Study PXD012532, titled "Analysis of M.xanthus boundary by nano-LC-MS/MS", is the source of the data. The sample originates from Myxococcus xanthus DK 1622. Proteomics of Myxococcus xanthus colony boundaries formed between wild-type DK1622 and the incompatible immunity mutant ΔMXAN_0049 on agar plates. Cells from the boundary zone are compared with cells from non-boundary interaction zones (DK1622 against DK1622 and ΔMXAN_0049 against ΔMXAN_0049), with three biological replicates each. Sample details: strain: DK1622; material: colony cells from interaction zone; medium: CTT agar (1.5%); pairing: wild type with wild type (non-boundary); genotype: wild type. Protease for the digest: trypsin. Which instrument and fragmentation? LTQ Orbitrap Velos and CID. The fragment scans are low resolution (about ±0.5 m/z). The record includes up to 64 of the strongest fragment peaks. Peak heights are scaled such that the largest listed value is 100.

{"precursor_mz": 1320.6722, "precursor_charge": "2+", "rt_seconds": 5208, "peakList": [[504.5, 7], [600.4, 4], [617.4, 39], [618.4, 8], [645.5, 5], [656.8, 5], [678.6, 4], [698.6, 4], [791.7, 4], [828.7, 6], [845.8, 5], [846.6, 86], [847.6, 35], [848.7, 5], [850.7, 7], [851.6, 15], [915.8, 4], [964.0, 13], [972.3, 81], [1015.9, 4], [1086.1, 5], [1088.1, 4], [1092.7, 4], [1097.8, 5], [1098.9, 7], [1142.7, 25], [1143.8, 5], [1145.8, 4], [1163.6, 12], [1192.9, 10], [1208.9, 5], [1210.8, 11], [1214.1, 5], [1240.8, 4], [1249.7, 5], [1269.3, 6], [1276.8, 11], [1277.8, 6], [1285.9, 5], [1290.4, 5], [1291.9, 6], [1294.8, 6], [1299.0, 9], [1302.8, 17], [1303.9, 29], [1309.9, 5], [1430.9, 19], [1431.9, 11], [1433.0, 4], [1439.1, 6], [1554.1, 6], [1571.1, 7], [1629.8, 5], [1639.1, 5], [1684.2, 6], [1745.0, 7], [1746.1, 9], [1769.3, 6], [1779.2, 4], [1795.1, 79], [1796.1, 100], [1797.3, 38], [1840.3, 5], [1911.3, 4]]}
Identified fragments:
| m/z | ion |
|---|---|
| 504.5 | y4 |
| 600.4 | y5-17 |
| 617.4 | y5 |
| 618.4 | y5 M+1 |
| 698.6 | b6 |
| 828.7 | y8-18 |
| 846.6 | y8 |
| 847.6 | y8 M+1 |
| 850.7 | y16^2 |
| 972.3 | y18^2 |
| 1092.7 | y10 |
| 1142.7 | y21^2 |
| 1163.6 | y11 |
| 1192.9 | b10-18 |
| 1210.8 | b10 |
| 1430.9 | y14 |
| 1431.9 | y14 M+1 |
| 1795.1 | b16 |
| 1796.1 | b16 M+1 |
ID: IQDILDNEIRPAVAMDGGDITLDR, probability 0.90
Molecular formula: C111H186N32O40S | Calculated monoisotopic mass: 2639.3225 Da | Error: +2.8 ppm | Backbone bonds with an ion: 9 of 23 | Protein match: NifU family protein (MXAN_6021, Q1CZL7) | Protein positions: 120-143 | Species: Myxococcus xanthus